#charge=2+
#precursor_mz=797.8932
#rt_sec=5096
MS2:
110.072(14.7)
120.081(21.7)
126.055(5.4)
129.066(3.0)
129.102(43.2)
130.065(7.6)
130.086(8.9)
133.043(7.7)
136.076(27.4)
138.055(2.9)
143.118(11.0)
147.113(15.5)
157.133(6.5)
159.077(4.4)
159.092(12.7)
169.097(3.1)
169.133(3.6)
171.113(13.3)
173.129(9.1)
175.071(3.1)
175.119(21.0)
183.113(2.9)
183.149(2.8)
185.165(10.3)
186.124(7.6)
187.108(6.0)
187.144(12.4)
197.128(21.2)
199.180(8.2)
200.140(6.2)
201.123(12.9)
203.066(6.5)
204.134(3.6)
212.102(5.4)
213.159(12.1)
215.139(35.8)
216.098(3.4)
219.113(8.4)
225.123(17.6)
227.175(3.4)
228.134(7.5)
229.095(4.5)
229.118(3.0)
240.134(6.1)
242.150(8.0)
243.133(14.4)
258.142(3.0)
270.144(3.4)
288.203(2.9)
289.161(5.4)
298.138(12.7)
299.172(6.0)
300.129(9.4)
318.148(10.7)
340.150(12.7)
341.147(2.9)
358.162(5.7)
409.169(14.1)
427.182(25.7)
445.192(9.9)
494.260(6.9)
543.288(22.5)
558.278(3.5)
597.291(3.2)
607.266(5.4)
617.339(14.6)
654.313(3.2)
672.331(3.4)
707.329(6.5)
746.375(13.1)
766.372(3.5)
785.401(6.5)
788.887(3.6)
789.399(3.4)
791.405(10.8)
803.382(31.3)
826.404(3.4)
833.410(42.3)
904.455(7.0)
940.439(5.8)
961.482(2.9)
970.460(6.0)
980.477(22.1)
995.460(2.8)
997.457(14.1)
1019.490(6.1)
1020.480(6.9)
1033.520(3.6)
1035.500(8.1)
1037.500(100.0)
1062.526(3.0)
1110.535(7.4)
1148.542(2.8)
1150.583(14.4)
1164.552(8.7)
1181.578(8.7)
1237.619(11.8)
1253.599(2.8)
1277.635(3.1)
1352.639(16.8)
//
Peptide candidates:
1) GLM(ox)IESYIEPGNQK (90%)
Modified residues: oxidation on M3
Error: +0.6 ppm
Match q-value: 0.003
Precursor neutral mass: 1593.772 Da
Order not shown by the fragments: G1-L2, E5-I8, P10-Q13
Labelled peaks:
  147.113 y1 +K
  543.288 y5
  672.331 y6 +E
  1164.552 y10
  1277.635 y11 +I
  171.113 b2 +GL
  318.148 b3 +M(ox)
  129.102 y1-H2O
  130.086 y1-NH3
  258.142 y2-NH3
  746.375 b7-CH4SO
  143.118 a2
  788.887 prec-H2O^2
  136.076 immonium Y

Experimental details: Protein cleavage by trypsin.